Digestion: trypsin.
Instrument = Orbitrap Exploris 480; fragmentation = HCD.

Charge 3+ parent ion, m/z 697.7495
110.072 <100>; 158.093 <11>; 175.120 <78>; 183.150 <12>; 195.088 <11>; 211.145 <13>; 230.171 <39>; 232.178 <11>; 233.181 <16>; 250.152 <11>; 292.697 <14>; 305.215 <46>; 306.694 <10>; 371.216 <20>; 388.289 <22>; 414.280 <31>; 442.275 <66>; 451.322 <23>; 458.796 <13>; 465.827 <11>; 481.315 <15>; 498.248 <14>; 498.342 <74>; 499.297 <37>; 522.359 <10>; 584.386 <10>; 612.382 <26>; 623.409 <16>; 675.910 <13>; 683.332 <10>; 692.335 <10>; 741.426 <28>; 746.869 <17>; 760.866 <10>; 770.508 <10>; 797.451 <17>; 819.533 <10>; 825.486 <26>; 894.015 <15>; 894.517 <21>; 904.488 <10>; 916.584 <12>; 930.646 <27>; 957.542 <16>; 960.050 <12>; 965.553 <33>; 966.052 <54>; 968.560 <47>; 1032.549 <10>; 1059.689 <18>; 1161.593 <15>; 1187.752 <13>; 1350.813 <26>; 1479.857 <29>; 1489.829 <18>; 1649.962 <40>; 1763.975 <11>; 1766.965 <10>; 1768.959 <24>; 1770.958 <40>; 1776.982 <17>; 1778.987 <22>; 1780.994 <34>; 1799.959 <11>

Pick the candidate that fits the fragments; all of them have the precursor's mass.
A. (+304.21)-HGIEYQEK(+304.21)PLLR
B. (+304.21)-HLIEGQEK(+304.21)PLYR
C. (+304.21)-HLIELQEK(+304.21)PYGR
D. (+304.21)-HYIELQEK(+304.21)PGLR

Answer: A
The matched b and y ions number 22 for A, 4 for B, 4 for C and 4 for D.

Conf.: very strong, 99%
Peak labels: 110.072 (imm(H)); 158.093 (y1-NH3); 175.120 (y1); 183.150 (internal PL-CO); 211.145 (internal PL); 250.152 (b2^2+); 305.215 (tag ion); 306.694 (b3^2+); 371.216 (b4^2+); 414.280 (a1); 442.275 (b1); 465.827 (y5^2+); 481.315 (y4-NH3); 498.342 (y4); 499.297 (b2); 584.386 (a3); 612.382 (b3); 675.910 (y8^2+); 741.426 (b4); 797.451 (b8^2+); 825.486 (y11^2+); 894.015 (b10-NH3^2+); 894.517 (b10-NH3^2+ M+1); 904.488 (b5); 930.646 (y5); 1032.549 (b6); 1059.689 (y6); 1161.593 (b7); 1187.752 (y7); 1350.813 (y8); 1479.857 (y9); 1649.962 (y11)